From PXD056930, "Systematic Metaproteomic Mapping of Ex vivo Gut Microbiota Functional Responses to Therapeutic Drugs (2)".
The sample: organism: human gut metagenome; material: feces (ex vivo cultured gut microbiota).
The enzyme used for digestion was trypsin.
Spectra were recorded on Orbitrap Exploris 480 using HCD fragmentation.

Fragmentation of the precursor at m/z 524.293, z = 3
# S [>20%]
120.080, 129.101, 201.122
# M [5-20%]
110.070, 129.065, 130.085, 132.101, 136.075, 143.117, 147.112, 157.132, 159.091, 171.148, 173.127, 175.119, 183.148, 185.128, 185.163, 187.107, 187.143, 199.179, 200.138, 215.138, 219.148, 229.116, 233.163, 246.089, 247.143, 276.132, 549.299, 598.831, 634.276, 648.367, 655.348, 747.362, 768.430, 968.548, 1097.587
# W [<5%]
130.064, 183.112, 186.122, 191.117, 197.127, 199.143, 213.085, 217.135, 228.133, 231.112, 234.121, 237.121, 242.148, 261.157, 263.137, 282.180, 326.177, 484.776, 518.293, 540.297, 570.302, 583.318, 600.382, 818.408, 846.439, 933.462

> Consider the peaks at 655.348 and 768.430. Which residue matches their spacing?
gap=113.082; residue=leucine or isoleucine (L/I); residue mass=113.084

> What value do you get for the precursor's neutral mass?
1569.857 Da, which is the difference m/z − 1.00728 multiplied by 3.

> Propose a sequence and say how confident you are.
GAFVVESILHDQKK (firm)

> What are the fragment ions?
m/z 110.070: imm(H)
m/z 120.080: imm(F)
m/z 129.065: b2
m/z 129.101: y1-H2O
m/z 130.085: y1-NH3
m/z 147.112: y1
m/z 171.148: int VV-CO
m/z 173.127: int SI-CO
m/z 183.112: int SI-H2O
m/z 199.143: int VV
m/z 201.122: int SI
m/z 219.148: int FV-CO
m/z 229.116: int VE
m/z 247.143: int FV
m/z 276.132: b3
m/z 484.776: y8²⁺
m/z 518.293: y4
m/z 540.297: y9-H2O²⁺
m/z 549.299: y9²⁺
m/z 598.831: y10²⁺
m/z 648.367: y11²⁺
m/z 655.348: y5
m/z 768.430: y6
m/z 968.548: y8
m/z 1097.587: y9

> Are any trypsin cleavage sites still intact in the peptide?
Cleavage did not occur after K13; the total is 1.

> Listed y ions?
y1, y4, y5, y6, y8, y9, y10 and y11.

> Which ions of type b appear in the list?
b2 and b3.

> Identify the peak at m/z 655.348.
The ion y5 accounts for m/z 655.348: the last 5 residues (HDQKK), charge 1+.